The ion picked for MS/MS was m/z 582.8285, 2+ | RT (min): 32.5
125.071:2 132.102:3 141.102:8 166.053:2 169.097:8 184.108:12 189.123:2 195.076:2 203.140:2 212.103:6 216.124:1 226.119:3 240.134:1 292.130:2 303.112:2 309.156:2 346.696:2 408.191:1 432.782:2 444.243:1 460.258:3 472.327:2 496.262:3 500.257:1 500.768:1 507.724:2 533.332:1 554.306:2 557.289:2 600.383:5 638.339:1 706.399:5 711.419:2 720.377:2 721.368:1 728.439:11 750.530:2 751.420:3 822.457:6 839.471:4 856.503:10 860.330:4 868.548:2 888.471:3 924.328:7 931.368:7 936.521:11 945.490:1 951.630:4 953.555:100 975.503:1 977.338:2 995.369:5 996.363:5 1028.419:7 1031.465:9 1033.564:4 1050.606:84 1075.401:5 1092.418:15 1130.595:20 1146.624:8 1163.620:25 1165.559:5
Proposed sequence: NPPQQQRLAL (0.99)
PTMs: none
Error: +1.2 ppm
Cleavages seen: 8 of 9
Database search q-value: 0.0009
Protein match: TERF1-interacting nuclear factor 2 (TINF2, Q9BSI4)
Location: 218-227
Observed mass: 1163.642 Da
Order not fixed by the main ion series: R7-L8
Assigned peaks:
- y8, 953.555
- y9, 1050.606
- a2, 184.108
- y8-NH3, 936.521
- y6, 728.439
- y7, 856.503
- b2, 212.103
- y5, 600.383
- b9, 1033.564
- y7-NH3, 839.471
- y1, 132.102
- int(PQQQRL), 751.420
- int(PQ), 226.119
- y4, 472.327
- y6-NH3, 711.419
- b2-NH3, 195.076
- b3-NH3, 292.130
- y2, 203.140
- b3, 309.156
- b8-NH3, 945.490
- int(PQQQR), 638.339

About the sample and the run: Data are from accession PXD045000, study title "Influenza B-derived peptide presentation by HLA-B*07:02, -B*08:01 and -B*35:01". Species: Homo sapiens. Conditions of this sample: strain: C1R.B*07:02; material: B-lymphoblastoid cells; genotype: transfected with HLA-B*07:02; treatment: uninfected; extract: HLA class I peptides immunopurified with W6/32 antibody; fraction: pool 4. The experiment did not involve protease digestion of the sample. Tandem mass spectra were obtained on Q Exactive.